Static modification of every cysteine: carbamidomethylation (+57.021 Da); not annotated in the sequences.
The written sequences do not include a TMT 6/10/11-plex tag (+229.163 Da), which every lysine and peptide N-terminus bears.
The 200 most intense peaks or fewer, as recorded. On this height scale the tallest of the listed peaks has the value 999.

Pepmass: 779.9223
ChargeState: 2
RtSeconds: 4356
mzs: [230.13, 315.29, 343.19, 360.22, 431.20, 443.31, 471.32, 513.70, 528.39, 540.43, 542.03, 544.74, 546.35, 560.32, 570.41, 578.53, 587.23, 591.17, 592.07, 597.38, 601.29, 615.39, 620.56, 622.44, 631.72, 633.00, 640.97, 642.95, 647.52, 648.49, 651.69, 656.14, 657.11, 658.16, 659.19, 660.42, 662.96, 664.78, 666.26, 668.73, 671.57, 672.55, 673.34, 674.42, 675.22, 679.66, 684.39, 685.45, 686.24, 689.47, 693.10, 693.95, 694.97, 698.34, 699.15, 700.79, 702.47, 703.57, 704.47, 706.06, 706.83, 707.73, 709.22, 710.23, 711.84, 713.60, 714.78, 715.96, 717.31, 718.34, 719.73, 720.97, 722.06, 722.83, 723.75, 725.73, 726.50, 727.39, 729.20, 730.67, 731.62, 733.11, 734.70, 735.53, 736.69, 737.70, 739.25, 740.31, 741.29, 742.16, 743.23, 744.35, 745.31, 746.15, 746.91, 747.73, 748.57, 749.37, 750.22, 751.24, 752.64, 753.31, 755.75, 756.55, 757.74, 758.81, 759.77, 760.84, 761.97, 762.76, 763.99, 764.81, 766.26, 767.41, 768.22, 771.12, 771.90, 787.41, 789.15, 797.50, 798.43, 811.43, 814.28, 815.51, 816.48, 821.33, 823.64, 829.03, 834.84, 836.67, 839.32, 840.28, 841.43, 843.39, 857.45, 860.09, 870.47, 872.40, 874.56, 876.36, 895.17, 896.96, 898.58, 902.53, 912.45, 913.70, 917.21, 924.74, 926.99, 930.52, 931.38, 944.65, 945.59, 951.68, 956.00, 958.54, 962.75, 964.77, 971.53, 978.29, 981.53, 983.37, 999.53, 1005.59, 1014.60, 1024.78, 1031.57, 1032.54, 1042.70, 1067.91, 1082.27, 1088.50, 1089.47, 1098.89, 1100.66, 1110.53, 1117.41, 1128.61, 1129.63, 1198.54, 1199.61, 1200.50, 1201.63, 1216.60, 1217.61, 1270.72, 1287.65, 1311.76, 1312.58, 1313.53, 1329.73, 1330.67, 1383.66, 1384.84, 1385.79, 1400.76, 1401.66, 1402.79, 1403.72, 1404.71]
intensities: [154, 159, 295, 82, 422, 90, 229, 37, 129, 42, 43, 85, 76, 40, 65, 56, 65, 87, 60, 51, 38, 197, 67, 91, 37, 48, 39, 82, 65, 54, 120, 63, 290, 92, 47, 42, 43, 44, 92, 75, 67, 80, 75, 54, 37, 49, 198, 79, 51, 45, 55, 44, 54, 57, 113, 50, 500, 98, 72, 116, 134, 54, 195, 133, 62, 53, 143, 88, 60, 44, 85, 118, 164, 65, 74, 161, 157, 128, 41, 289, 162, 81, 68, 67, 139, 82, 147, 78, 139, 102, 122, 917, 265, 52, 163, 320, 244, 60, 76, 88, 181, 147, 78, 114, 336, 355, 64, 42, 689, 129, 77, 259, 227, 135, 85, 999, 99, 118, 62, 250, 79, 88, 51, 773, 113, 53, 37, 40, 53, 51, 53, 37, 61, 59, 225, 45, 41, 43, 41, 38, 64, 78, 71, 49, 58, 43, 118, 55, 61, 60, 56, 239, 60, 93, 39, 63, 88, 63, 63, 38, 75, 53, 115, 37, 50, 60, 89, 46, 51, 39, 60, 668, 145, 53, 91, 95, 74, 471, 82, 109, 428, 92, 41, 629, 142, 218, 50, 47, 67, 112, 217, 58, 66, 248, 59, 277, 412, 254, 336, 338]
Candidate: LQGSSLPSEAANR - 99%
Modifications: only the fixed ones | Elemental formula: C62[13C]4H112N19[15N]O23 | Mass error: -0.9 ppm | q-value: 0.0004 | Protein's organism: Mus musculus | Order not fixed by the main ion series: none
Matched peaks:
mz,ion
315.29,a1
343.19,b1 or y3-NH3
360.22,y3
431.20,y4
443.31,a2
471.32,b2
528.39,b3
544.74,y11++
560.32,y5
597.38,b4-H2O
615.39,b4
684.39,b5-H2O
702.47,b5
703.57,b5 isotope
744.35,y7
745.31,y7 isotope
771.12,p-H2O++
797.50,b6-H2O
815.51,b6
816.48,b6 isotope
857.45,y8
912.45,b7
981.53,b8-H2O
999.53,b8
1031.57,y10
1032.54,y10 isotope
1088.50,y11
1089.47,y11 isotope
1110.53,b9-H2O
1128.61,b9
1129.63,b9 isotope
1198.54,y12-H2O
1199.61,b10
1200.50,b10 isotope
1216.60,y12
1217.61,y12 isotope
1270.72,b11
1384.84,b12
1385.79,b12 isotope

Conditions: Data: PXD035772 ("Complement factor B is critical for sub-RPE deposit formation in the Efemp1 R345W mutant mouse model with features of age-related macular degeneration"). organism=Mus musculus. The protein sample was treated with trypsin for digestion. Spectra were recorded on Orbitrap Fusion Lumos using CID fragmentation. Low-resolution MS/MS; allow 0.5 m/z on fragment masses.